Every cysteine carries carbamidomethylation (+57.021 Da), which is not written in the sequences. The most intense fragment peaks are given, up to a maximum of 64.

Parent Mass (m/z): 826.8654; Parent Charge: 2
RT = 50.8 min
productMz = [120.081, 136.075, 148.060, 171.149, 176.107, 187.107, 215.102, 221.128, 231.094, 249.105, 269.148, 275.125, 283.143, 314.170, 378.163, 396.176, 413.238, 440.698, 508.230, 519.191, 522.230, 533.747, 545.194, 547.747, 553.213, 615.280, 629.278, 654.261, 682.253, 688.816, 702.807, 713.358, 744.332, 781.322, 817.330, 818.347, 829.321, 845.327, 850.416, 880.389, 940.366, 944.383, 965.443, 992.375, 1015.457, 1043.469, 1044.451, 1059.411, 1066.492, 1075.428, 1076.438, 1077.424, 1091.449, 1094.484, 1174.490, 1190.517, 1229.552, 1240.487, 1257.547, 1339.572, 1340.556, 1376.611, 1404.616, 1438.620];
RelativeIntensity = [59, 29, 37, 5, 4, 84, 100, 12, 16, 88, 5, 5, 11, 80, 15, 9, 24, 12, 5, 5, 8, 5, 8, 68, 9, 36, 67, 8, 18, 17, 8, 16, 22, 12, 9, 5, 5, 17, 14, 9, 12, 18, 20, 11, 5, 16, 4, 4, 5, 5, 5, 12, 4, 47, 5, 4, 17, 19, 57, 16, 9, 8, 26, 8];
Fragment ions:
120.081: immonium F
136.075: immonium Y
148.060: y1
187.107: a2
215.102: b2
231.094: y2-18
249.105: y2
275.125: internal-HH
314.170: b3
378.163: y3-18
396.176: y3
413.238: b4
519.191: internal-HHDE
545.194: internal-HDEY
547.747: b9^2
553.213: internal-YHHD
629.278: b10^2
702.807: b11^2
713.358: b6
744.332: b12-18^2
818.347: prec-17^2
850.416: b7
940.366: y7
965.443: b8
1059.411: y8-18
1066.492: a9
1077.424: y8
1094.484: b9
1229.552: a10
1240.487: y9
1257.547: b10
1404.616: b11
1438.620: y11
Match: DVVVYHHDEYFTE (confidence 0.99)
Mods: none
Elemental formula: C76H101N17O25
Monoisotopic mass: 1651.7155 Da
Mass error: +0.5 ppm
Backbone bonds with an ion: 11 of 12
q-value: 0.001
Termini: one end was not made by the enzyme
Residues the ladder does not order: D1-V2

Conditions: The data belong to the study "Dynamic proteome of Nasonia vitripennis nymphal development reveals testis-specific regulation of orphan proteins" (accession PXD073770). Material from Nasonia vitripennis was analysed. Proteolytic enzyme: trypsin. Acquisition instrument: Q Exactive HF.